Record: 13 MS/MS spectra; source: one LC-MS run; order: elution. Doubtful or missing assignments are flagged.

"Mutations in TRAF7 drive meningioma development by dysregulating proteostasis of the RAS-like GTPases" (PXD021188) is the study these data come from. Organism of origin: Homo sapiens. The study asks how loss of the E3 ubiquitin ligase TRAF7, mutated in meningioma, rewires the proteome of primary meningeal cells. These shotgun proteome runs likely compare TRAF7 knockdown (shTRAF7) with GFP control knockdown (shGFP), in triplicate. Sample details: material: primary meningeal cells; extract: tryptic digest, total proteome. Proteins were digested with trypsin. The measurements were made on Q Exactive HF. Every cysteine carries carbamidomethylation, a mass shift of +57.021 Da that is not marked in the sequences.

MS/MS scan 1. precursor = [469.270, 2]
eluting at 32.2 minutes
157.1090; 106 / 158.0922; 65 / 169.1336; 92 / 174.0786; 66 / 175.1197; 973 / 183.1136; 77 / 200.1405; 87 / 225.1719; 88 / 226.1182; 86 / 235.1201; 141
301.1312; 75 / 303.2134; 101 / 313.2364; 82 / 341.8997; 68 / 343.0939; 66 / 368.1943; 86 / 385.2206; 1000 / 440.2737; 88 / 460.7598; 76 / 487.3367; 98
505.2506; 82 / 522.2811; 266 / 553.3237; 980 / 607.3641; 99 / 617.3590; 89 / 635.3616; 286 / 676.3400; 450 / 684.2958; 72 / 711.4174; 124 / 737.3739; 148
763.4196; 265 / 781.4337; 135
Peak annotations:
mz,ion
175.1197,y(1)+ +R
553.3237,y(4)+ +HLQ
781.4337,y(6)+ +LD
385.2206,b(3)+ +RLD
522.2811,b(4)+ +H
635.3616,b(5)+ +L
763.4196,b(6)+ +Q
157.1090,y(1)-H2O+
158.0922,y(1)-NH3+
368.1943,b(3)-NH3+
505.2506,b(4)-NH3+
617.3590,b(5)-H2O+
460.7598,prec-NH3++
Leading candidate: RLDHLQR
Conf.: confident, 99%
Calculated monoisotopic mass: 936.5253 Da; Backbone bonds with an ion: 5 of 6

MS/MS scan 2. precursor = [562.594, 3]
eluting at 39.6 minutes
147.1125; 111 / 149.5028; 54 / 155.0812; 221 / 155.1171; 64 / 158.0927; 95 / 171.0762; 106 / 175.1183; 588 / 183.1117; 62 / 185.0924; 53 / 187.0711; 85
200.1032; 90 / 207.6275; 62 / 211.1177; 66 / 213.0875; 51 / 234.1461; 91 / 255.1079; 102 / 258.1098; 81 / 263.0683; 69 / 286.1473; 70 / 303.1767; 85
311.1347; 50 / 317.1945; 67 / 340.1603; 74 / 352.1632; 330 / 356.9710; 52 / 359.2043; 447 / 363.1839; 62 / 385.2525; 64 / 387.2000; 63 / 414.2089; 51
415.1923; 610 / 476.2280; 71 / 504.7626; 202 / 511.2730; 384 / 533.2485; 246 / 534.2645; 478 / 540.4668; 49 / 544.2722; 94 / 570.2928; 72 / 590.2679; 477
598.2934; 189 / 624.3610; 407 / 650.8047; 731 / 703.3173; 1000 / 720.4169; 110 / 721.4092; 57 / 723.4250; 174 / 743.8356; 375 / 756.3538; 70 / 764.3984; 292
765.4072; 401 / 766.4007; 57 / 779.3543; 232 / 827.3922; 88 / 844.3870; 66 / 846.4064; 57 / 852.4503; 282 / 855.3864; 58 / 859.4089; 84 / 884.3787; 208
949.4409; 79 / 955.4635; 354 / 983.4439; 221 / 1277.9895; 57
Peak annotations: no ion series assigned
Leading candidate: none found

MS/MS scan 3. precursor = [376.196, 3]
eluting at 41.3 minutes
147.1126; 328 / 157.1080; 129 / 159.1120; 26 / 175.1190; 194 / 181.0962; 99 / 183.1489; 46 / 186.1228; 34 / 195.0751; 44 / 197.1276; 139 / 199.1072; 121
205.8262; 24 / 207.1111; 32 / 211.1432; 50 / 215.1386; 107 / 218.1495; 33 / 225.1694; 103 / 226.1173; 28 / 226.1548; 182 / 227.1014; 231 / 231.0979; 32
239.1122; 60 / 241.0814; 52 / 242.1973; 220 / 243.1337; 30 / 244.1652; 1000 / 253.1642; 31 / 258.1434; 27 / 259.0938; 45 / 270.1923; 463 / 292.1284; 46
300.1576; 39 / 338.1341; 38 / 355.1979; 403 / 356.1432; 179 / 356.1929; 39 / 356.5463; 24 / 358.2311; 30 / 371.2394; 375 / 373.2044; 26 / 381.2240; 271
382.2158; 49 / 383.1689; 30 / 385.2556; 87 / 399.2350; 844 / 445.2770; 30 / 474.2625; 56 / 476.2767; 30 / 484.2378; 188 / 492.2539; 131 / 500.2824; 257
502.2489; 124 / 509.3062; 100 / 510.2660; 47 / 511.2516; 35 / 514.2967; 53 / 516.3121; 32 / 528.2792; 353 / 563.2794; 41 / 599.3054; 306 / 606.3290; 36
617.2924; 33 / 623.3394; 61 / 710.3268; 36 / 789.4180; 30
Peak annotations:
mz,ion
147.1126,y(1)+ +K
244.1652,y(2)+ +P
373.2044,y(3)+ +E
502.2489,y(4)+ +E
599.3054,y(5)+ +P
300.1576,y(5)++
270.1923,b(2)+ +RL
399.2350,b(3)+ +E
528.2792,b(4)+ +E
226.1548,y(2)-H2O+
355.1979,y(3)-H2O+
484.2378,y(4)-H2O+
710.3268,y(6)-H2O+
253.1642,b(2)-NH3+
381.2240,b(3)-H2O+
382.2158,b(3)-NH3+
510.2660,b(4)-H2O+
511.2516,b(4)-NH3+
242.1973,a(2)+
371.2394,a(3)+
500.2824,a(4)+
199.1072,internal EP-CO
215.1386,internal LE-CO
227.1014,internal EP
231.0979,internal EE-CO
241.0814,internal EE-H2O
243.1337,internal LE
259.0938,internal EE
338.1341,internal EEP-H2O
356.1432,internal EEP
Leading candidate: RLEEPEEPK
Conf.: confident, 99%
Calculated monoisotopic mass: 1125.5666 Da; Backbone bonds with an ion: 7 of 8

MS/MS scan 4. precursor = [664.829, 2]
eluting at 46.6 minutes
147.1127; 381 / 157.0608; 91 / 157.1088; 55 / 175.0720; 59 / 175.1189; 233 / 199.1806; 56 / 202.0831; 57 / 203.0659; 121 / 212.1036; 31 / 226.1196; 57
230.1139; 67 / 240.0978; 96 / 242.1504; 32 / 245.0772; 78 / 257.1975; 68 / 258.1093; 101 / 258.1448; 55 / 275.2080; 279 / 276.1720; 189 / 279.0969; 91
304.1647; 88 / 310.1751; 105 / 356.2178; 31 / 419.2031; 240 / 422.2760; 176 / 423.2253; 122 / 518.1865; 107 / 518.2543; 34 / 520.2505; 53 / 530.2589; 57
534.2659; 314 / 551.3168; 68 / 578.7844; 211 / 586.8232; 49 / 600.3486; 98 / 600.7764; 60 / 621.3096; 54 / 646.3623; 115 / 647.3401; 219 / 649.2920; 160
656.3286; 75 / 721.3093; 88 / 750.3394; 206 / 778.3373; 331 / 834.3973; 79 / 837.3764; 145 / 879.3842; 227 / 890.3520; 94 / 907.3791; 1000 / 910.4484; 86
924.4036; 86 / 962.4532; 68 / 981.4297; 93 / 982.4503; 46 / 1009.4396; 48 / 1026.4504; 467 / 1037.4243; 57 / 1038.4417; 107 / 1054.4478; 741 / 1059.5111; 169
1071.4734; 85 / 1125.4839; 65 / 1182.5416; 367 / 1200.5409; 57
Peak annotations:
mz,ion
147.1127,y(1)+ +K
275.2080,y(2)+ +K
422.2760,y(3)+ +F
551.3168,y(4)+ +E
910.4484,y(7)+ +TEE
419.2031,b(3)+ +RFD
520.2505,b(4)+ +T
649.2920,b(5)+ +E
778.3373,b(6)+ +E
907.3791,b(7)+ +E
1054.4478,b(8)+ +F
1182.5416,b(9)+ +K
257.1975,y(2)-H2O+
890.3520,b(7)-NH3+
1037.4243,b(8)-NH3+
750.3394,a(6)+
879.3842,a(7)+
1026.4504,a(8)+
276.1720,internal FK
Leading candidate: RFDTEEEFKK
Conf.: confident, 99%
Calculated monoisotopic mass: 1327.6408 Da; Backbone bonds with an ion: 7 of 9

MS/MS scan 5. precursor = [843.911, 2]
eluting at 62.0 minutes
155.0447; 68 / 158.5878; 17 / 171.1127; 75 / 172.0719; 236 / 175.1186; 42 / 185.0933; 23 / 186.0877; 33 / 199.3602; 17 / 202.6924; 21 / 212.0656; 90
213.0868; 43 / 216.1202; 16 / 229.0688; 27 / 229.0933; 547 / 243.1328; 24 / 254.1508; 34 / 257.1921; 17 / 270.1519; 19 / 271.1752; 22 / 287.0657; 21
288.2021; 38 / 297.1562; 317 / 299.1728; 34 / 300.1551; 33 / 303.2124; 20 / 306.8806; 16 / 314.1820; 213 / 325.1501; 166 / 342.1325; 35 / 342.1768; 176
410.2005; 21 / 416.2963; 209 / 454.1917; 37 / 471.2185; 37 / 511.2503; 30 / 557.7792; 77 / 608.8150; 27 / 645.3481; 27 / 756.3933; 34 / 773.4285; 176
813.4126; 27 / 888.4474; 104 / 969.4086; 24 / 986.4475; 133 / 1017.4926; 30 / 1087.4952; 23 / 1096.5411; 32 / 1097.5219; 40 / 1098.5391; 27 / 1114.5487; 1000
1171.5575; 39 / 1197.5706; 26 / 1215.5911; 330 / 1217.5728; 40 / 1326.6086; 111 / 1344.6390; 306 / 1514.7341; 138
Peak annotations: no ion series assigned
Leading candidate: no peptide assigned

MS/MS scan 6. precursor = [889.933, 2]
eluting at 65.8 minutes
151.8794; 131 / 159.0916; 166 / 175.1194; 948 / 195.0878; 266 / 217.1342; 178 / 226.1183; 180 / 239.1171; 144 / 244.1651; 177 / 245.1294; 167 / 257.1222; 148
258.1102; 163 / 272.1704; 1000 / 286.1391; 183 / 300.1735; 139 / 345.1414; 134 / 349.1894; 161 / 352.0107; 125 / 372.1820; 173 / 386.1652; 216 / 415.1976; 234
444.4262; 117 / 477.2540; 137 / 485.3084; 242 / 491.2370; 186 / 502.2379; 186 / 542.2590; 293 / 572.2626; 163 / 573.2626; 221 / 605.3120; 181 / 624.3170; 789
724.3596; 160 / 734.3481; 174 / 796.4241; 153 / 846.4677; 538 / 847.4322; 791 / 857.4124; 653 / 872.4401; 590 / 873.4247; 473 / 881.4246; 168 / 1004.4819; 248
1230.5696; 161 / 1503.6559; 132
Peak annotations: no ion series assigned
Leading candidate: no peptide assigned

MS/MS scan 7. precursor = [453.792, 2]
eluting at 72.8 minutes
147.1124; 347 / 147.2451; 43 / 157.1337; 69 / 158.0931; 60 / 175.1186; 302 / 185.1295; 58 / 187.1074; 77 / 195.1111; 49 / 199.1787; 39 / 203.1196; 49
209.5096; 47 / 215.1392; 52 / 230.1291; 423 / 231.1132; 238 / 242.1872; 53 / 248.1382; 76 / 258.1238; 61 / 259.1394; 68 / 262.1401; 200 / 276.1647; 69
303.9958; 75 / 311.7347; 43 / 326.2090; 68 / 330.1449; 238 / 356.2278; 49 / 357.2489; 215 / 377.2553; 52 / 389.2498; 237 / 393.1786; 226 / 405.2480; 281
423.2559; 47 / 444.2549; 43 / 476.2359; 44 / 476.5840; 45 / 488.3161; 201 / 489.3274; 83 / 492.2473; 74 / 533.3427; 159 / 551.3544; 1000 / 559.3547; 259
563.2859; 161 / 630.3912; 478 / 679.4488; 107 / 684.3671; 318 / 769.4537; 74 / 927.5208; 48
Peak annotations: no ion series assigned
Leading candidate: no confident match

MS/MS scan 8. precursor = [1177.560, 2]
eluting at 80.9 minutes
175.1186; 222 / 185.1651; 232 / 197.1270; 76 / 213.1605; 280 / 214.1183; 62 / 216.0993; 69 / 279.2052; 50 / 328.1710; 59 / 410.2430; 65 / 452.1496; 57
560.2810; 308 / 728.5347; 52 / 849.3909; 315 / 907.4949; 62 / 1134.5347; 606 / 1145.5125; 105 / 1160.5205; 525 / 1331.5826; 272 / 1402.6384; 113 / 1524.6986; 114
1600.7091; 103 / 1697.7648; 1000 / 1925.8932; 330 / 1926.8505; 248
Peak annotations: no ion series assigned
Leading candidate: unassigned

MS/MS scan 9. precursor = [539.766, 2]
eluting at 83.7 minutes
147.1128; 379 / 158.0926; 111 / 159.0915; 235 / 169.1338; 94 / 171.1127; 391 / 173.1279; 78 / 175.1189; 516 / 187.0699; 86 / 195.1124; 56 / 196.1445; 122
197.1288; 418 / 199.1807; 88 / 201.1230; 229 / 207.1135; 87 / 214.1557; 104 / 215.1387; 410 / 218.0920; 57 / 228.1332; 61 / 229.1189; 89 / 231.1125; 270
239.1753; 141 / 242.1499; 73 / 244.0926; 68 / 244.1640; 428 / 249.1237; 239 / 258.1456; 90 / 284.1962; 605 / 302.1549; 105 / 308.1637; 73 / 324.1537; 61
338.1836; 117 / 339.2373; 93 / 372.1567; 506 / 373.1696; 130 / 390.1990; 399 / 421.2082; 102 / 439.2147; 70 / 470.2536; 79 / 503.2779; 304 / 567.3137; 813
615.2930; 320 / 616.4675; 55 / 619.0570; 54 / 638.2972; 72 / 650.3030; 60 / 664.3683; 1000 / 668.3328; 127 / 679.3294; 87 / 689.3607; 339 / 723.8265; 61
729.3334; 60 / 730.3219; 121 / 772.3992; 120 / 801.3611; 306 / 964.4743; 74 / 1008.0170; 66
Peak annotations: no ion series assigned
Leading candidate: unassigned

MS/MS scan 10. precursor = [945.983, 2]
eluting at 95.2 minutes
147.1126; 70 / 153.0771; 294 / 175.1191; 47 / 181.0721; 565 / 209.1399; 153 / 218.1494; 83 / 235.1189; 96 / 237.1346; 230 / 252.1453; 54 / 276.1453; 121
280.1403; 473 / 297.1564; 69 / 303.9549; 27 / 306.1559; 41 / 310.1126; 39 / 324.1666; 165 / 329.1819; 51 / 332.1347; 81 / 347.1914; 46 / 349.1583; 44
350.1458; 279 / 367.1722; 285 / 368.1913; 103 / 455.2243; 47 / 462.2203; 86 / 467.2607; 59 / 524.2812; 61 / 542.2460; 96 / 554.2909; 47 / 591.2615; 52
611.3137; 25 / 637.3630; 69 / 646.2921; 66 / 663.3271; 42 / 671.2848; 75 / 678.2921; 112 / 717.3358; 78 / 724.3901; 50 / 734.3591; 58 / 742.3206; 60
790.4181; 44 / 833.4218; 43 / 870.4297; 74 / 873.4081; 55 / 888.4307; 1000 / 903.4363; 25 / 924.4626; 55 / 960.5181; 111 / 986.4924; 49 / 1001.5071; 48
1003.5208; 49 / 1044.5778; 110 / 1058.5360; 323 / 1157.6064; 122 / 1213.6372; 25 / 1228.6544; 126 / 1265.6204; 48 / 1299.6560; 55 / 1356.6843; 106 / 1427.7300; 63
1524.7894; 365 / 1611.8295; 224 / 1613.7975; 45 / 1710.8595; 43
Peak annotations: no ion series assigned
Leading candidate: no reliable match

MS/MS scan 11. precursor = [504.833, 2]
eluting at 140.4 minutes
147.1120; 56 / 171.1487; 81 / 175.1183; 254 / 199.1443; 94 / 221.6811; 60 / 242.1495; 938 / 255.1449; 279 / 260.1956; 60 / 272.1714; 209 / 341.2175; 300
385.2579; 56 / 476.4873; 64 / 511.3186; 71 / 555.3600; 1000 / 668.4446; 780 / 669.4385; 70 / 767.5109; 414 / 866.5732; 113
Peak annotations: no ion series assigned
Leading candidate: no confident match

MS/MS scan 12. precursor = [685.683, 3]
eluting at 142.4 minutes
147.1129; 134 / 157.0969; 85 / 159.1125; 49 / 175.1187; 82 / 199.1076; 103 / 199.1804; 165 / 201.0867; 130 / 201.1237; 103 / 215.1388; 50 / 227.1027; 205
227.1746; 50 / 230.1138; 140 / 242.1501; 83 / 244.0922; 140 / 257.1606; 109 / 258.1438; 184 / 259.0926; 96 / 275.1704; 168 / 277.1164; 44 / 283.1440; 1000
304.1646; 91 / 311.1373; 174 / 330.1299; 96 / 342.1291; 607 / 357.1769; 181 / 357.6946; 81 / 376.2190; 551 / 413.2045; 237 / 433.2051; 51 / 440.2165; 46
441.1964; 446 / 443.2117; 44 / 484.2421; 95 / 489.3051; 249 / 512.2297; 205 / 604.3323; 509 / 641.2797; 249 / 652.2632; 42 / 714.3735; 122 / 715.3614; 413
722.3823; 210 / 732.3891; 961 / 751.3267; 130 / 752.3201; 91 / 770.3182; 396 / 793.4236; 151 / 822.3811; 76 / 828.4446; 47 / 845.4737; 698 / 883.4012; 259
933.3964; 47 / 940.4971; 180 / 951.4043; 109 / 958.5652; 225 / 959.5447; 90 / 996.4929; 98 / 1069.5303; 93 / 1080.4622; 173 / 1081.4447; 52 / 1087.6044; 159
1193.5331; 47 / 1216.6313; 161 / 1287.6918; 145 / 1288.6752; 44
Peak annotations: no ion series assigned
Leading candidate: unidentified

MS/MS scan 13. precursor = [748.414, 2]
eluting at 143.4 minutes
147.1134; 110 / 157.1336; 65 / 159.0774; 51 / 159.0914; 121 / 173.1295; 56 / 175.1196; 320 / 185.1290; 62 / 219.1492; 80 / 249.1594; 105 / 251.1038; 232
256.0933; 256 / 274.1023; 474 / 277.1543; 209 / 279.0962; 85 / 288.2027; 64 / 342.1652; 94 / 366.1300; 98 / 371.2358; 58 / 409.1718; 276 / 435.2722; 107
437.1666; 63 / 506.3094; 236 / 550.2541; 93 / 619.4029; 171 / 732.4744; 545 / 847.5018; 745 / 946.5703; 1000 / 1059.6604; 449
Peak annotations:
mz,ion
175.1196,y(1)+ +R
288.2027,y(2)+ +L
435.2722,y(3)+ +F
506.3094,y(4)+ +A
619.4029,y(5)+ +I
732.4744,y(6)+ +L
847.5018,y(7)+ +D
946.5703,y(8)+ +V
1059.6604,y(9)+ +L
159.0774,b(2)+ +AS
274.1023,b(3)+ +D
437.1666,b(4)+ +Y
550.2541,b(5)+ +L
256.0933,b(3)-H2O+
409.1718,a(4)+
157.1336,internal IA-CO
185.1290,internal IA
249.1594,internal YL-CO
251.1038,internal DY-CO
277.1543,internal YL
279.0962,internal DY
366.1300,internal SDY
Leading candidate: ASDYLVDLIAFLR
Conf.: confident, 99%
Calculated monoisotopic mass: 1494.8082 Da; Backbone bonds with an ion: 11 of 12